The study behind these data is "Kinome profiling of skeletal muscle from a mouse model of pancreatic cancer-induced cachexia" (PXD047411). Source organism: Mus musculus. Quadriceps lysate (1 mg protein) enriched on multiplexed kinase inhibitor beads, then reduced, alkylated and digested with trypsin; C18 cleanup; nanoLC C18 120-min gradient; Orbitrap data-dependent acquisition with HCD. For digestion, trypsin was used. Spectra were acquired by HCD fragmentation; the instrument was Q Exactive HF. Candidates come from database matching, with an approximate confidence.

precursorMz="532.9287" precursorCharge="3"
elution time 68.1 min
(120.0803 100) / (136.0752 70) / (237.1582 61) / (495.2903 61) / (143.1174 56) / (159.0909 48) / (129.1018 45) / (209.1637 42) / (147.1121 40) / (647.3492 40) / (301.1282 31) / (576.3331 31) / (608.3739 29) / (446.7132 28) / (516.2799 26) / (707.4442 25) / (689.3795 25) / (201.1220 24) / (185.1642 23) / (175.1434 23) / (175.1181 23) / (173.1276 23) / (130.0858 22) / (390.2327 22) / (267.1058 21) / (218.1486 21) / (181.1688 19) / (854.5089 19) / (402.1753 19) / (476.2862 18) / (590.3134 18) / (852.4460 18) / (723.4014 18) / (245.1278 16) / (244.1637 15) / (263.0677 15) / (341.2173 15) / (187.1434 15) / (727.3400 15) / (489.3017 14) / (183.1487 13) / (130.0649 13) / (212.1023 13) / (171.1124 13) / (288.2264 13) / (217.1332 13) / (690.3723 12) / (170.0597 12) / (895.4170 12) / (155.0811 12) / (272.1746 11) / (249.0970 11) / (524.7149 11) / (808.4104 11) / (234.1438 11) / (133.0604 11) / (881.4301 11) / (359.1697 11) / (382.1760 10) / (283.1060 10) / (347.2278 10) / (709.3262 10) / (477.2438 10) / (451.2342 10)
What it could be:
- YHTPLDM[Oxidation]FSVTAAK (99%)
Modified residues: oxidation on M7
Backbone bonds with an ion: 9 of 13
Protein: Nebulin (Neb, A0A571BF58)
Protein positions: 1620-1633
Taxon: Mus musculus
Observed mass: 1595.764 Da
Stretches of unproven order: Y1-H2, P4-D6, T11-A12
Peak labels:
(120.0803 100) [immonium F] / (136.0752 70) [immonium Y] / (237.1582 61) [?] / (495.2903 61) [?] / (143.1174 56) [?] / (159.0909 48) [?] / (129.1018 45) [y1-H2O] / (209.1637 42) [?] / (147.1121 40) [y1] / (647.3492 40) [?] / (301.1282 31) [b2] / (576.3331 31) [y6] / (608.3739 29) [?] / (446.7132 28) [?] / (516.2799 26) [?] / (707.4442 25) [?] / (689.3795 25) [?] / (201.1220 24) [y2-NH3] / (185.1642 23) [?] / (175.1434 23) [?] / (175.1181 23) [?] / (173.1276 23) [?] / (130.0858 22) [y1-NH3] / (390.2327 22) [y4] / (267.1058 21) [?] / (218.1486 21) [y2] / (181.1688 19) [?] / (854.5089 19) [?] / (402.1753 19) [b3] / (476.2862 18) [?] / (590.3134 18) [?] / (852.4460 18) [?] / (723.4014 18) [y7] / (245.1278 16) [?] / (244.1637 15) [?] / (263.0677 15) [?] / (341.2173 15) [?] / (187.1434 15) [?] / (727.3400 15) [b6] / (489.3017 14) [y5] / (183.1487 13) [?] / (130.0649 13) [?] / (212.1023 13) [?] / (171.1124 13) [?] / (288.2264 13) [?] / (217.1332 13) [?] / (690.3723 12) [?] / (170.0597 12) [?] / (895.4170 12) [?] / (155.0811 12) [?] / (272.1746 11) [?] / (249.0970 11) [?] / (524.7149 11) [?] / (808.4104 11) [?] / (234.1438 11) [?] / (133.0604 11) [?] / (881.4301 11) [?] / (359.1697 11) [?] / (382.1760 10) [?] / (283.1060 10) [?] / (347.2278 10) [?] / (709.3262 10) [b6-H2O] / (477.2438 10) [?] / (451.2342 10) [?]
Looks chimeric with: NPFVLPGPPK [z=2] - b2 at 212.1023, y2 at 244.1637, y3 at 341.2173, b3 at 359.1697, y5 at 495.2903, y6 at 608.3739, y7 at 707.4442, y8 at 854.5089